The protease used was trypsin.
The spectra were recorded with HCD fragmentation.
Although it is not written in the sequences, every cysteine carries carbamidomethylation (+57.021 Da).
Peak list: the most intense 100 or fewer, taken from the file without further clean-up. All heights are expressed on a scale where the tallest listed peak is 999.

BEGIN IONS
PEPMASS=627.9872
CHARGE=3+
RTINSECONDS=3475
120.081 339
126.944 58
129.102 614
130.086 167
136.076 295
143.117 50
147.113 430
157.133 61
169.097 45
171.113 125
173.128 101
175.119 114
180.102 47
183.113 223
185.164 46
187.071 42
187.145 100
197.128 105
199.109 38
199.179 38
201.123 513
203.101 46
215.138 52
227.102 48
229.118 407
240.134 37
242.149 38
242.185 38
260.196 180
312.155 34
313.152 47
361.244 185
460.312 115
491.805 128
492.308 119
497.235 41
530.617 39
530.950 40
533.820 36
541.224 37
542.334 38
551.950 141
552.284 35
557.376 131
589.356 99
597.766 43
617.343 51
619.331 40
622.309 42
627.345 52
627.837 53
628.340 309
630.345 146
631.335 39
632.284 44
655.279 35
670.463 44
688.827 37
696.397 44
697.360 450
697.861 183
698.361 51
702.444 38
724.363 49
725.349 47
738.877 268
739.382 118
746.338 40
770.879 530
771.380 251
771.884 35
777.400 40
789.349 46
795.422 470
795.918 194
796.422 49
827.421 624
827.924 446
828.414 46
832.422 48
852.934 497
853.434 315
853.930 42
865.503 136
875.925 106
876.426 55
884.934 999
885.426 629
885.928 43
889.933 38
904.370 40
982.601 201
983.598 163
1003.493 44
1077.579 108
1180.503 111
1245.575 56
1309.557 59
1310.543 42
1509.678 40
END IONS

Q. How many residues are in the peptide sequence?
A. It contains 15 residues.

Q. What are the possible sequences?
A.
1. IDIM(ox)CRPDYIEVTLK - 0.99

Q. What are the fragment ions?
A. [(147.113, "y1"), (260.196, "y2"), (361.244, "y3"), (460.312, "y4"), (589.356, "y5"), (702.444, "y6"), (865.503, "y7"), (1077.579, "y9"), (617.343, "y10(2+)"), (697.360, "y11(2+)"), (770.879, "y12(2+)"), (827.421, "y13(2+)"), (551.950, "y13(3+)"), (884.934, "y14(2+)"), (229.118, "b2"), (1180.503, "b9"), (129.102, "y1-H2O"), (130.086, "y1-NH3"), (242.185, "y2-H2O"), (738.877, "y12-CH4SO(2+)"), (795.422, "y13-CH4SO(2+)"), (852.934, "y14-CH4SO(2+)"), (875.925, "y14-H2O(2+)"), (201.123, "a2"), (622.309, "precursor-NH3(3+)"), (187.145, "TL-CO internal"), (197.128, "TL-H2O internal"), (215.138, "TL internal"), (136.076, "immonium Y"), (552.284, "y13(3+)+i"), (697.861, "y11(2+)+i"), (698.361, "y11(2+)+2i"), (739.382, "y12-CH4SO(2+)+i"), (771.380, "y12(2+)+i"), (771.884, "y12(2+)+2i"), (795.918, "y13-CH4SO(2+)+i"), (796.422, "y13-CH4SO(2+)+2i"), (827.924, "y13(2+)+i"), (853.434, "y14-CH4SO(2+)+i"), (853.930, "y14-CH4SO(2+)+2i"), (876.426, "y14-H2O(2+)+i")]